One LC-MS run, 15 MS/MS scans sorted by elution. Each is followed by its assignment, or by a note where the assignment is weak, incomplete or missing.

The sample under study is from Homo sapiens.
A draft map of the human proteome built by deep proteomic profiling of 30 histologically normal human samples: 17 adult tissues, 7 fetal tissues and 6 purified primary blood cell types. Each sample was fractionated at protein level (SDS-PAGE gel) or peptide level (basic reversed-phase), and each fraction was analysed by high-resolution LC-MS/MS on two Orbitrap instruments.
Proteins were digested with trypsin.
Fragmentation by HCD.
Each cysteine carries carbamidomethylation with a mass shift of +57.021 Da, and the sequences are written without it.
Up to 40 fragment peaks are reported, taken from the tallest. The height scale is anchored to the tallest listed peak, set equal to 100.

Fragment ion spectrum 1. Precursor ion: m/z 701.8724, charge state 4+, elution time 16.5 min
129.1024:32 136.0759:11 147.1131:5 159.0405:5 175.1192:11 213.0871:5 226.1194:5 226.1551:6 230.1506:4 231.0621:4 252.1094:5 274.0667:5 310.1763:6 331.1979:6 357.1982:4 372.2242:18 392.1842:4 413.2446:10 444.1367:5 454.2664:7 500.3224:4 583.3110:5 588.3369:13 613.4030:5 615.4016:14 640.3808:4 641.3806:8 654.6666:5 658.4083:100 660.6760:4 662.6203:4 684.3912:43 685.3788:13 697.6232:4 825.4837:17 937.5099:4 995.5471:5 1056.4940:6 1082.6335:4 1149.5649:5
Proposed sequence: (carb)-DDSTKPKPEEEVKPVKEPDIKPQK
ID confidence: 0.90
Cleavages seen: 9 of 23 | Protein: BRO1 domain-containing protein BROX (BROX, Q5VW32)
Fragment ions:
y1-H2O	129.1024
y1	147.1131
b1	159.0405
b2	274.0667
y3	372.2242
y7²⁺	413.2446
b4-H2O	444.1367
internal EVKP	454.2664
y4	500.3224
y5	613.4030
b17³⁺	660.6760
precursor-NH3⁴⁺	697.6232
y7	825.4837
y8-NH3	937.5099
y17²⁺	995.5471
y9	1082.6335

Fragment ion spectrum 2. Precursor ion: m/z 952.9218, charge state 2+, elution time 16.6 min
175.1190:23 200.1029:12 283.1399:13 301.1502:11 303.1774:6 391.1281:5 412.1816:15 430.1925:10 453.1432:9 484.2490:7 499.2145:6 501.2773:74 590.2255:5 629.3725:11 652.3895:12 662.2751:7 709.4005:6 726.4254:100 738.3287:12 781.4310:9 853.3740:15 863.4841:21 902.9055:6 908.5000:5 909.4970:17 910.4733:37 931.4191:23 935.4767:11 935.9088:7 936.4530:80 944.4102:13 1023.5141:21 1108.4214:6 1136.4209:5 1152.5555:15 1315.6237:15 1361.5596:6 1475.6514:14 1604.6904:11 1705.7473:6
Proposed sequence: (carb)-GVTECYECHPKPTQR
ID confidence: 0.99
Cleavages seen: 13 of 14 | Protein: SUMO-activating enzyme subunit 2 (UBA2, Q9UBT2)
Fragment ions:
y1	175.1190
b2	200.1029
b3-H2O	283.1399
b3	301.1502
y2	303.1774
internal TEC	391.1281
b4-H2O	412.1816
b4	430.1925
internal ECY	453.1432
y4-NH3	484.2490
y4	501.2773
b5	590.2255
y5	629.3725
y6-NH3	709.4005
y6	726.4254
y11²⁺	738.3287
y13²⁺	853.3740
y7	863.4841
y14²⁺	902.9055
precursor-NH3²⁺	944.4102
y8	1023.5141
y9	1152.5555
y10	1315.6237
y11	1475.6514
y12	1604.6904
y13	1705.7473

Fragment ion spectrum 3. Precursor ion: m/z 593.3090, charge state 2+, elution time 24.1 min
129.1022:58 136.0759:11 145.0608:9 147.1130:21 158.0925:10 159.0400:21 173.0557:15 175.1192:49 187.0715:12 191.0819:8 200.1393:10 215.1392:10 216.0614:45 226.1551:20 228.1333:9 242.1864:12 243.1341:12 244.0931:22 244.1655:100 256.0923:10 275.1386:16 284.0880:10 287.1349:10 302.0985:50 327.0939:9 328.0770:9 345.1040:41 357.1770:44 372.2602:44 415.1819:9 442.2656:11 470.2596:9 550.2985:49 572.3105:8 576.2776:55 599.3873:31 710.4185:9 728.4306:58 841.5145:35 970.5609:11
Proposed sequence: (carb)-N(deam)GELENIKPK
ID confidence: 0.99
Cleavages seen: 8 of 9 | Protein: Platelet-activating factor acetylhydrolase IB subunit alpha2 (PAFAH1B2, P68402)
Fragment ions:
y1-H2O	129.1022
y1	147.1130
b1	159.0400
internal GE	187.0715
internal NI-CO	200.1393
internal EL-CO	215.1392
b2	216.0614
y2-H2O	226.1551
internal NI	228.1333
internal IK	242.1864
internal EL	243.1341
internal EN	244.0931
y2	244.1655
b3-H2O	327.0939
b3-NH3	328.0770
b3	345.1040
internal LEN	357.1770
y3	372.2602
internal LENI	470.2596
y5	599.3873
y6-H2O	710.4185
y6	728.4306
y7	841.5145
y8	970.5609

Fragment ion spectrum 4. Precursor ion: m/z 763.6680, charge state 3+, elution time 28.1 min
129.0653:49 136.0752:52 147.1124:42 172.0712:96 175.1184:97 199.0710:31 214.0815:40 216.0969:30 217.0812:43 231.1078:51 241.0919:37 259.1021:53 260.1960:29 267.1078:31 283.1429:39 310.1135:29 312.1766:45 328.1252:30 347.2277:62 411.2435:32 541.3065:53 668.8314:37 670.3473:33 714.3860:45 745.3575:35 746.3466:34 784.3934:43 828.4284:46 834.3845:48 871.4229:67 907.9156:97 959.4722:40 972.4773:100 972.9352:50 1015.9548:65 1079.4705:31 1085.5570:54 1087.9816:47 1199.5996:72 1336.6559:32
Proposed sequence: (carb)-AGSSEFDSEHNLTSNEGHSLK
ID confidence: 0.90
Cleavages seen: 16 of 20 | Protein: RAS protein activator like-3 (RASAL3, Q86YV0)
Fragment ions:
y1	147.1124
b2	172.0712
internal SE-H2O	199.0710
internal SE	217.0812
a3	231.1078
b3-H2O	241.0919
b3	259.1021
y2	260.1960
internal EH	267.1078
b4-H2O	328.1252
y3	347.2277
y5	541.3065
y12²⁺	668.8314
y6	670.3473
y7	784.3934
y15²⁺	834.3845
y8	871.4229
y16²⁺	907.9156
y9	972.4773
y18²⁺	1015.9548
y20-NH3²⁺	1079.4705
y10	1085.5570
y20²⁺	1087.9816
y11	1199.5996
y12	1336.6559

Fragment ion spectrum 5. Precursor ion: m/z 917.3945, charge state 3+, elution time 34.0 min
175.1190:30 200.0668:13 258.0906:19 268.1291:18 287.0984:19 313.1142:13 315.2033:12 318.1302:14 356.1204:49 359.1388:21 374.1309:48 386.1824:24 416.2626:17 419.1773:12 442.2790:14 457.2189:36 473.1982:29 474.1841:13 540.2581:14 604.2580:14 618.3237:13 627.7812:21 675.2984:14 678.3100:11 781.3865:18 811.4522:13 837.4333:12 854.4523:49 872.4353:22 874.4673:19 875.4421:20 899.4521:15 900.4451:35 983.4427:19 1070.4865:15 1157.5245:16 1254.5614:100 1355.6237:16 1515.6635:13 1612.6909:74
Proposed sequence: (carb)-SSSSVTTSETQPCTPSSSDYSDLQR
ID confidence: 0.90
Cleavages seen: 11 of 24 | Protein: Vasodilator-stimulated phosphoprotein (VASP, P50552)
Fragment ions:
y1	175.1190
b2-H2O	200.0668
internal PC	258.0906
b3-H2O	287.0984
internal TSE	318.1302
internal PCT	359.1388
b4-H2O	374.1309
y3	416.2626
internal TTSE	419.1773
b5-H2O	473.1982
internal PSSSD	474.1841
y5	618.3237
y11²⁺	627.7812
b7-H2O	675.2984
y12²⁺	678.3100
y6	781.3865
y8	983.4427
y9	1070.4865
y10	1157.5245
y11	1254.5614
y12	1355.6237
y13	1515.6635
y14	1612.6909

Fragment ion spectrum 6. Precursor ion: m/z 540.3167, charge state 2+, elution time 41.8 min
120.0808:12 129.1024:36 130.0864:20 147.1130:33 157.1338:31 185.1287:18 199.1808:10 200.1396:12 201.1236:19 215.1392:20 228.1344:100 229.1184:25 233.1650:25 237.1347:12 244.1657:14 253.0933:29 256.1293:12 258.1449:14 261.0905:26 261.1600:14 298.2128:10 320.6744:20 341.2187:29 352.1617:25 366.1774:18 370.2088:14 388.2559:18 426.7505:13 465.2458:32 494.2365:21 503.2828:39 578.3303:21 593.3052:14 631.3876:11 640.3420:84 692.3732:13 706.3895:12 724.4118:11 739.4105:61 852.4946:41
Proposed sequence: (carb)-ALLVHDLQK
ID confidence: 0.99
Cleavages seen: 6 of 8 | Protein: Golgi-specific brefeldin A-resistance guanine nucleotide exchange factor 1 (GBF1, Q92538)
Fragment ions:
y1-H2O	129.1024
y1-NH3	130.0864
y1	147.1130
a2	200.1396
internal DL-CO	201.1236
b2	228.1344
internal DL	229.1184
internal VH	237.1347
internal HD	253.0933
y2-NH3	258.1449
y5²⁺	320.6744
b3	341.2187
internal VHD	352.1617
internal HDL	366.1774
y6²⁺	370.2088
y3	388.2559
y7²⁺	426.7505
internal LVHD	465.2458
internal HDLQ	494.2365
y4	503.2828
y5	640.3420
b6	692.3732
y6	739.4105
y7	852.4946

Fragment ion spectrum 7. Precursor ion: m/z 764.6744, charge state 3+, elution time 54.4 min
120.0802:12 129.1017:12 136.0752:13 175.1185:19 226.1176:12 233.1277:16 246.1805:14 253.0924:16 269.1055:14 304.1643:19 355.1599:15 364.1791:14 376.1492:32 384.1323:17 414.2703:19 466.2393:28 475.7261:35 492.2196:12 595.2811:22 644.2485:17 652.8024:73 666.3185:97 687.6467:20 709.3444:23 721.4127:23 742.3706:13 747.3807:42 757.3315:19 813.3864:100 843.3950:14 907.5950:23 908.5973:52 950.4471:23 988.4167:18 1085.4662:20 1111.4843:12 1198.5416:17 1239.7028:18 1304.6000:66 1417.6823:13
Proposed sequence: (carb)-TSPYDHMLPGAEHFAEYAGR
ID confidence: 0.99
Cleavages seen: 11 of 19 | Protein: 3-mercaptopyruvate sulfurtransferase (MPST, P25325)
Fragment ions:
imm. F	120.0802
imm. Y	136.0752
y1	175.1185
internal PGA	226.1176
internal DH	253.0924
internal HM	269.1055
internal PGAE	355.1599
internal PYD	376.1492
internal DHM	384.1323
y4	466.2393
y8²⁺	475.7261
internal PGAEH	492.2196
y5	595.2811
internal PYDHM	644.2485
y12²⁺	652.8024
y6	666.3185
y18³⁺	687.6467
y13²⁺	709.3444
internal PYDHML	757.3315
y7	813.3864
y15²⁺	843.3950
y8	950.4471
b8	988.4167
b9	1085.4662
y12	1304.6000
y13	1417.6823

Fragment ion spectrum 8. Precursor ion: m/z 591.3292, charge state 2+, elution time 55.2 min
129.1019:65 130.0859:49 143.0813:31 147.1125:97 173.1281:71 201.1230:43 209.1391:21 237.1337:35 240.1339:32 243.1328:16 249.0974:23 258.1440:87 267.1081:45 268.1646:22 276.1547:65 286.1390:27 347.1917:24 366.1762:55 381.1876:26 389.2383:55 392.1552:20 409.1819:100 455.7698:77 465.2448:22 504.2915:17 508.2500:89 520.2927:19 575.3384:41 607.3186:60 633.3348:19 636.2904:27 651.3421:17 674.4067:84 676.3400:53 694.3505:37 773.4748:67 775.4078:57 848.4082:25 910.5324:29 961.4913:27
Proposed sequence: (carb)-VEHVVSVLEK
ID confidence: 0.99
Cleavages seen: 9 of 9 | Protein: UDP-glucose:glycoprotein glucosyltransferase 1 (UGGT1, Q9NYU2)
Fragment ions:
y1-H2O	129.1019
y1-NH3	130.0859
b1	143.0813
y1	147.1125
internal HV-CO	209.1391
internal HV	237.1337
internal LE	243.1328
internal EH-H2O	249.0974
y2-H2O	258.1440
internal EH	267.1081
y2	276.1547
internal EHV	366.1762
a3	381.1876
y3	389.2383
b3	409.1819
y8²⁺	455.7698
internal EHVV	465.2448
b4	508.2500
y9²⁺	520.2927
y5	575.3384
b5	607.3186
y6	674.4067
b6-H2O	676.3400
b6	694.3505
y7	773.4748
b7-H2O	775.4078
y8	910.5324

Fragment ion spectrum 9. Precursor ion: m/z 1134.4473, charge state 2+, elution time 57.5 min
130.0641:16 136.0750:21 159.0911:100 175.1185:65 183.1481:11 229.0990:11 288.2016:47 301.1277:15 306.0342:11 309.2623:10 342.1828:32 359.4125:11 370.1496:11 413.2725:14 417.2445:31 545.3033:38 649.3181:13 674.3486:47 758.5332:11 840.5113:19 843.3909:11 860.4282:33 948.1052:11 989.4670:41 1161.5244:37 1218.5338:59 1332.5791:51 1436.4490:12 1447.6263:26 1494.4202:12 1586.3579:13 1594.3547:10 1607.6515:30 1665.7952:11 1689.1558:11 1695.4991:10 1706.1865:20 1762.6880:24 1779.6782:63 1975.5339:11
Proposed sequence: (carb)-AWSTGDCDNGGDEWEQEIR
ID confidence: 0.99
Cleavages seen: 14 of 18 | Protein: Serine/threonine-protein phosphatase CPPED1 (CPPED1, Q9BRF8)
Fragment ions:
imm. W	159.0911
y1	175.1185
y2	288.2016
b2	301.1277
b3-H2O	370.1496
y3	417.2445
y4	545.3033
y5	674.3486
y6-NH3	843.3909
y6	860.4282
y7	989.4670
y9	1161.5244
y10	1218.5338
y11	1332.5791
y12	1447.6263
y13	1607.6515
y15-NH3	1762.6880
y15	1779.6782

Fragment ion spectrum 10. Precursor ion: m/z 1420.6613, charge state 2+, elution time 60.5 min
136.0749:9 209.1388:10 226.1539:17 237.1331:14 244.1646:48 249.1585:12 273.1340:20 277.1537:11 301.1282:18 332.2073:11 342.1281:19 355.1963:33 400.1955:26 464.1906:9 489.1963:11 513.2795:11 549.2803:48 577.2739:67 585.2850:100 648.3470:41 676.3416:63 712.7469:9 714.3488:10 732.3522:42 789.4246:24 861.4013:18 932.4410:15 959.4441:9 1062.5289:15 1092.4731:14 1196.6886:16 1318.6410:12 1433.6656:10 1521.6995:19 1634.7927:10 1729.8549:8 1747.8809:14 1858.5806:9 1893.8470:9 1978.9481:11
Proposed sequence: LYYHVLGTDQSEDILCAEFPDEPK via the M+1 peak
ID confidence: 0.90
Cleavages seen: 14 of 23 | Protein: Prolyl endopeptidase (PREP, P48147)
Fragment ions:
imm. Y	136.0749
internal HV-CO	209.1388
y2-H2O	226.1539
internal HV	237.1331
y2	244.1646
a2	249.1585
internal YH-CO	273.1340
b2	277.1537
internal YH	301.1282
internal PDE	342.1281
y3-H2O	355.1963
internal YYH	464.1906
internal EFPD	489.1963
internal YHVL	513.2795
a4	549.2803
b4	577.2739
y5	585.2850
b5	676.3416
y6-H2O	714.3488
y6	732.3522
b6	789.4246
y7	861.4013
y8	932.4410
b9	1062.5289
y9	1092.4731
y11	1318.6410
y12	1433.6656
b13	1521.6995
b14	1634.7927
b15-H2O	1729.8549
b15	1747.8809
b17	1978.9481

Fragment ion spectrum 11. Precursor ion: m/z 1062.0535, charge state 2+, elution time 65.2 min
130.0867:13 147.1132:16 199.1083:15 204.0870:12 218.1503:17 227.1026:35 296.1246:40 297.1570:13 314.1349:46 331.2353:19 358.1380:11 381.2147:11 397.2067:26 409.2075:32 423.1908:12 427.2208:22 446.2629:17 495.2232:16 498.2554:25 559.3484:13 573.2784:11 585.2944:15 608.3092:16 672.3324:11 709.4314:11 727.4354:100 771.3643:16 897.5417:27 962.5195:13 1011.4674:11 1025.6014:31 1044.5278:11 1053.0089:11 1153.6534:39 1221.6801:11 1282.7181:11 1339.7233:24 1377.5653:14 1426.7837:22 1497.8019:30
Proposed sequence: (carb)-GVPESLASGEGAGAGLPALDLAK
ID confidence: 0.99
Cleavages seen: 14 of 22 | Protein: Putative hydrolase DDAH2 (DDAH2, O95865)
Fragment ions:
y1-NH3	130.0867
y1	147.1132
internal PE-CO	199.1083
y2	218.1503
internal PE	227.1026
internal PES-H2O	296.1246
b3	297.1570
internal PES	314.1349
y3	331.2353
internal PALD	397.2067
internal PESL	427.2208
y4	446.2629
b5-H2O	495.2232
internal PESLA	498.2554
y5	559.3484
b6-H2O	608.3092
y7-H2O	709.4314
y7	727.4354
y9	897.5417
y21²⁺	962.5195
y11	1025.6014
y13	1153.6534
y14	1282.7181
y15	1339.7233
y17	1497.8019

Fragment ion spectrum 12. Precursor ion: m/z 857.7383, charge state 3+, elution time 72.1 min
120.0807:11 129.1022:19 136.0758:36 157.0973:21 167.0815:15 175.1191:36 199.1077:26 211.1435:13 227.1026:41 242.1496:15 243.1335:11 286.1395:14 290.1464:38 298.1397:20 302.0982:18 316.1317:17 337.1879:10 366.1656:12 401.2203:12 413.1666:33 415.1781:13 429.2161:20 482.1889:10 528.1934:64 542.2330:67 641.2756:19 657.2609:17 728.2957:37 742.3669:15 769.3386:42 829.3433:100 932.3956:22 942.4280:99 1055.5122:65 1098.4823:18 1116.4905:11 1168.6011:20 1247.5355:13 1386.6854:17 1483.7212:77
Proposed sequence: (carb)-LPEADDIQYPSMLLLTADHDDR
ID confidence: 0.98
Cleavages seen: 11 of 21 | Protein: Prolyl endopeptidase (PREP, P48147)
Fragment ions:
a1	129.1022
imm. Y	136.0758
b1	157.0973
y1	175.1191
internal PE-CO	199.1077
internal PE	227.1026
internal IQ	242.1496
y2	290.1464
internal PEA	298.1397
internal ADD	302.0982
internal PSM	316.1317
internal PEAD	413.1666
y7²⁺	415.1781
internal PSML	429.2161
internal PEADD	528.1934
y4	542.2330
internal PEADDI	641.2756
y5	657.2609
y6	728.2957
y13²⁺	742.3669
y7	829.3433
y8	942.4280
y9	1055.5122
y10	1168.6011
y13	1483.7212

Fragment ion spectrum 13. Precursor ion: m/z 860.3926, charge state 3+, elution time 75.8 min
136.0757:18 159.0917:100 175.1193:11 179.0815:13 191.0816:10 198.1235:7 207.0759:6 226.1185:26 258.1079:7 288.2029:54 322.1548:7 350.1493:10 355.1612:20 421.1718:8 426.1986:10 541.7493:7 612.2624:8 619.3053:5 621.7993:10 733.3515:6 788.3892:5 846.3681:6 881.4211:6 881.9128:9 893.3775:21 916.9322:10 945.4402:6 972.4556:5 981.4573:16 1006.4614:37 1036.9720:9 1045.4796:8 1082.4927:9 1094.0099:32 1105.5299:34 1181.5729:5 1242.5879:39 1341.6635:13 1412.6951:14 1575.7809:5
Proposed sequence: (carb)-YWPQEAGEYAVHVLCNSEDIR
ID confidence: 0.99
Cleavages seen: 17 of 20 | Protein: Filamin-A (FLNA, P21333)
Fragment ions:
imm. Y	136.0757
imm. W	159.0917
y1	175.1193
a1	179.0815
internal PQ-CO	198.1235
b1	207.0759
internal PQ	226.1185
internal QE	258.1079
y2	288.2029
internal PQE	355.1612
internal AGEY	421.1718
internal PQEA	426.1986
internal PQEAGE	612.2624
y5	619.3053
y10²⁺	621.7993
y6	733.3515
y13²⁺	788.3892
y15²⁺	881.4211
y7	893.3775
y16²⁺	916.9322
y17-H2O²⁺	972.4556
y17²⁺	981.4573
y8	1006.4614
y18-NH3²⁺	1036.9720
y18²⁺	1045.4796
y19²⁺	1094.0099
y9	1105.5299
y10	1242.5879
y11	1341.6635
y12	1412.6951

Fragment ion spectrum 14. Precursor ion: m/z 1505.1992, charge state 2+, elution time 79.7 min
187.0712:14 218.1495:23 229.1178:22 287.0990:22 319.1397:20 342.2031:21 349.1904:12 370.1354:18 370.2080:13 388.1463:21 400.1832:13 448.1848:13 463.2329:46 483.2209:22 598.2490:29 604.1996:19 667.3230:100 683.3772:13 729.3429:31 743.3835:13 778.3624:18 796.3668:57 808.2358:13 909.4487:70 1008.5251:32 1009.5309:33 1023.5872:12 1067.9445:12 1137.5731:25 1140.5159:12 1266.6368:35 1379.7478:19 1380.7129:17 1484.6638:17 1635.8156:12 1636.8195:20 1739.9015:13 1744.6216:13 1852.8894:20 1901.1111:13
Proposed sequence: LDLN(deam)GNTLGEEGCEQLQEVLEGFNMAK
ID confidence: 0.80
Runners-up: LDLNGN(deam)TLGEEGCEQLQEVLEGFNMAK (prob. 0.15)
Same sequence; the site is what is uncertain.
Protein: Ran GTPase-activating protein 1 (RANGAP1, P46060)
Fragment ions (best match):
internal GE	187.0712
y2	218.1495
b2	229.1178
internal N(deam)GN	287.0990
internal GFN	319.1397
b3	342.2031
y3	349.1904
internal QLQ	370.2080
internal N(deam)GNT	388.1463
internal LN(deam)GN	400.1832
internal EGFN	448.1848
y4	463.2329
y6	667.3230
b7	729.3429
y7-H2O	778.3624
y7	796.3668
y8	909.4487
y9	1008.5251
y9+i	1009.5309
y10	1137.5731
b11-NH3	1140.5159
y14	1635.8156
y14+i	1636.8195

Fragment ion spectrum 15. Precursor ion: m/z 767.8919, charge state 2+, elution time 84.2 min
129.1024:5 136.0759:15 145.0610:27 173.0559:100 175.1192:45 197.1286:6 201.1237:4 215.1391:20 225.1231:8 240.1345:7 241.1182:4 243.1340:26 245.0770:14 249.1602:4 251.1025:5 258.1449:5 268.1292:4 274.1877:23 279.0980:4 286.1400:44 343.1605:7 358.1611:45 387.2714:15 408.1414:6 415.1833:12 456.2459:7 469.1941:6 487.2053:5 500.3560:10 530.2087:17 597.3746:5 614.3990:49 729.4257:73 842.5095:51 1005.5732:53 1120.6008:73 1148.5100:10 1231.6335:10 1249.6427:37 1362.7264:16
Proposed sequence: (carb)-ELEDYIDNLLVR
ID confidence: 0.99
Cleavages seen: 11 of 11
Fragment ions:
imm. Y	136.0759
a1	145.0610
b1	173.0559
y1	175.1192
internal LE-CO	215.1391
internal LE-H2O	225.1231
internal LE	243.1340
internal ED	245.0770
internal DY-CO	251.1025
a2	258.1449
b2-H2O	268.1292
y2	274.1877
internal DY	279.0980
b2	286.1400
internal IDN	343.1605
internal LED	358.1611
y3	387.2714
internal EDY	408.1414
b3	415.1833
internal IDNL	456.2459
y4	500.3560
b4	530.2087
y5-NH3	597.3746
y5	614.3990
y6	729.4257
y7	842.5095
y8	1005.5732
y9	1120.6008
b9	1148.5100
y10-H2O	1231.6335
y10	1249.6427
y11	1362.7264